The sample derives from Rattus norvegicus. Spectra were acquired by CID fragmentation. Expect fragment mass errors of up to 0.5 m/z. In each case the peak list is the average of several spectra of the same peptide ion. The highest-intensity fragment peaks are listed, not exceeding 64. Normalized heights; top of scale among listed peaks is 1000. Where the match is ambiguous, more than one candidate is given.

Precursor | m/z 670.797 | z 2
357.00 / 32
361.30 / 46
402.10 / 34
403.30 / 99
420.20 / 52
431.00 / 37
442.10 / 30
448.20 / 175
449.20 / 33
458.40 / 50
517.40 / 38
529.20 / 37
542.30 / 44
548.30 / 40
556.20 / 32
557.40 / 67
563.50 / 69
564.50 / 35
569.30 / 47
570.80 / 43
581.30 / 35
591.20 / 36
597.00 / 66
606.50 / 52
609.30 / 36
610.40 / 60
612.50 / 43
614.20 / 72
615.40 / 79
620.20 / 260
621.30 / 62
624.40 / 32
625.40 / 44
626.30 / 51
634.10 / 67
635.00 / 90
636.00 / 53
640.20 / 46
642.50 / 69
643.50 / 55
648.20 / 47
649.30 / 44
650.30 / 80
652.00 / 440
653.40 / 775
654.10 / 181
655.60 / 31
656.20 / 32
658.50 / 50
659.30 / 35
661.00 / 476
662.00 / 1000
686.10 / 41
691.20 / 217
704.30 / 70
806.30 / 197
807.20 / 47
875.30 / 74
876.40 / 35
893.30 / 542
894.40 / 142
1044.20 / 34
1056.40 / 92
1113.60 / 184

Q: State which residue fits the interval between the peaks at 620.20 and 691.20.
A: The gap amounts to 71.00; the matching residue is alanine (A) at residue mass 71.04.

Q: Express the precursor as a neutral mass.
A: 1339.579 Da, where the mass equals 2 times (m/z − 1.00728).

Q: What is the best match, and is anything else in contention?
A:
1) LNGYSDAGDSWR | confident, 99%

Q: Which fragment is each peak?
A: y2 361.30 | a4 420.20 | y3 or b4 448.20 | y5 620.20 | y5 M+1 621.30 | b6 650.30 | precursor-H2O^2+ 662.00 | y6 691.20 | b7-NH3 704.30 | y7 806.30 | y7 M+1 807.20 | y8 893.30 | y8 M+1 894.40 | y9 1056.40 | y10 1113.60

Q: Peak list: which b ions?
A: b6.